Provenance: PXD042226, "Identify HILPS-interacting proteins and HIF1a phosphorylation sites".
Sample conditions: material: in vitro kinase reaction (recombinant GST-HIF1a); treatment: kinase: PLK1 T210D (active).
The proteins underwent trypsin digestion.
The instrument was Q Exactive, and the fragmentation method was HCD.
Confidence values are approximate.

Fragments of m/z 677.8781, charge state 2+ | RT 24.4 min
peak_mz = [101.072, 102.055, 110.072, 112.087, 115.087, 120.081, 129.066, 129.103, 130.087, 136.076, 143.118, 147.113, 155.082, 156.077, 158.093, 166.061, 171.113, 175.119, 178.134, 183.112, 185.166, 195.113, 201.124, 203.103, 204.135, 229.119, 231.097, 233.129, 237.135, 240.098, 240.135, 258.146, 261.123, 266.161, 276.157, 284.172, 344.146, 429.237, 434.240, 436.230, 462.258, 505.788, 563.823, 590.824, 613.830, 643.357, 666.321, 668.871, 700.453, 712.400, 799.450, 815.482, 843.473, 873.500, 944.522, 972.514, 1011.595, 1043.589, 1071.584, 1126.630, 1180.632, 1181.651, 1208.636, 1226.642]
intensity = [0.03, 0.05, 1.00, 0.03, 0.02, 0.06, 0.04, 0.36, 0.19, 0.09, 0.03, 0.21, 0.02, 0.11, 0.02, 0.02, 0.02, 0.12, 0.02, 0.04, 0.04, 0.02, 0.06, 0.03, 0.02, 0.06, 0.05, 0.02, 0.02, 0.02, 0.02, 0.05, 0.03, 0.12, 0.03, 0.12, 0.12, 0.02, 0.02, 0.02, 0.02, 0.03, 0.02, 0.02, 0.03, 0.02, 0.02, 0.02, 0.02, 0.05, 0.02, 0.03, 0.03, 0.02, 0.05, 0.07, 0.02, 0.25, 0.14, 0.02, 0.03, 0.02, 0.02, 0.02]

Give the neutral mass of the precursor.
With 1.00728 as the proton mass, (m/z − 1.00728) × 2 = 1353.742 Da.

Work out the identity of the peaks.
H immonium = 110.072, R-NH3 immonium = 112.087, y1-H2O = 129.103, y1-NH3 = 130.087, Y immonium = 136.076, y1 = 147.113, a2 = 201.124, b2 = 229.119, internal PY-CO = 233.129, internal VH = 237.135, internal PY = 261.123, y2-H2O = 266.161, y2 = 284.172, b3 = 344.146, y9++ = 563.823, y5 = 643.357, p-H2O++ = 668.871, b6 = 712.400, y6 = 799.450, a8 = 944.522, b8 = 972.514, a9 = 1043.589, b9 = 1071.584, y9 = 1126.630, b10 = 1208.636

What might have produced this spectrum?
1. LDDLVRPYVHK, probability 99%

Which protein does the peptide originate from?
Splicing factor 3B subunit 1 (SF3B1, O75533), residues 563 to 573.

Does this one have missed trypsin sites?
The peptide contains none.

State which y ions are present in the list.
y1, y2, y5, y6 and y9.

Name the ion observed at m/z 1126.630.
Ion y9 is the peak at m/z 1126.630: the last 9 residues (DLVRPYVHK), charge 1+.